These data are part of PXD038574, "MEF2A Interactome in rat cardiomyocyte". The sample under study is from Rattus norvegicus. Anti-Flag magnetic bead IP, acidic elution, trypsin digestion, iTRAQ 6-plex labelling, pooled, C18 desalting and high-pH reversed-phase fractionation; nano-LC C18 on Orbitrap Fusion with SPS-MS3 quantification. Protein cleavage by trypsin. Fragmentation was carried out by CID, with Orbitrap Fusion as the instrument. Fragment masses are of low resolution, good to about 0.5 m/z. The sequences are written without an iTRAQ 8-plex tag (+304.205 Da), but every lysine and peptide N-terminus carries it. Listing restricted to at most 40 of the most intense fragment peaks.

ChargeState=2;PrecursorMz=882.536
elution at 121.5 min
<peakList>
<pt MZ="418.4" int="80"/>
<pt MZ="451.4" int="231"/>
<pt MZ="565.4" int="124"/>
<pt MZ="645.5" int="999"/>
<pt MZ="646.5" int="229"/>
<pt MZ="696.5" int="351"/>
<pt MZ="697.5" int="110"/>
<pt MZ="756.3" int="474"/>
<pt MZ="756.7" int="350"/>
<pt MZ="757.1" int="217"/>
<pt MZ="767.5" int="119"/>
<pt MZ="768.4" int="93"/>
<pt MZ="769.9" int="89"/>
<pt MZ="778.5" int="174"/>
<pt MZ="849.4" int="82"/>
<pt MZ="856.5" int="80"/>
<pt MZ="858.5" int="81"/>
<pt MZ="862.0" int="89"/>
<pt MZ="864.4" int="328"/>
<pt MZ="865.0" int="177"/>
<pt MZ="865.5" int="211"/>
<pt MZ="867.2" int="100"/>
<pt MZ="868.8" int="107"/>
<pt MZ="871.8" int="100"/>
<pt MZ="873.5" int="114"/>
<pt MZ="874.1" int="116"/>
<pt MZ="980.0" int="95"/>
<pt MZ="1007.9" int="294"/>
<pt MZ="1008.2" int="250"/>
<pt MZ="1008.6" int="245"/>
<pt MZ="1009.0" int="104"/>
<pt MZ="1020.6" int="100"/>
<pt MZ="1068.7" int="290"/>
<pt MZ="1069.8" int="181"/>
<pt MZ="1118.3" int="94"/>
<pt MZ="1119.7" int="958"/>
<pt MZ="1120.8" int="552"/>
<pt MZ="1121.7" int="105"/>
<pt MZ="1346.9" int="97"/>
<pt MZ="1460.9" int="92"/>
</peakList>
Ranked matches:
* LFMPNLVPPK (prob. 98%)
Molecular formula: C70[13C]14H138N18[15N]2O18S; Share of listed intensity explained: 51%; Bonds covered: 6 of 9; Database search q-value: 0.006; Protein: Troponin T, cardiac muscle (Tnnt2, P50753); Protein's organism: Rattus norvegicus; Observed mass: 1763.057 Da; Order not shown by the fragments: P4-L6
Fragment ions: 451.4: y1 +K, 645.5: y3 +PP, 1068.7: y7, 1346.9: y9 +FM, 418.4: b1 +L, 565.4: b2 +F, 696.5: b3 +M, 1020.6: b6 +PNL, 1119.7: b7 +V, 873.5: precursor-H2O^2+, 646.5: y3 iso1, 697.5: b3 iso1, 1069.8: y7 iso1, 1120.8: b7 iso1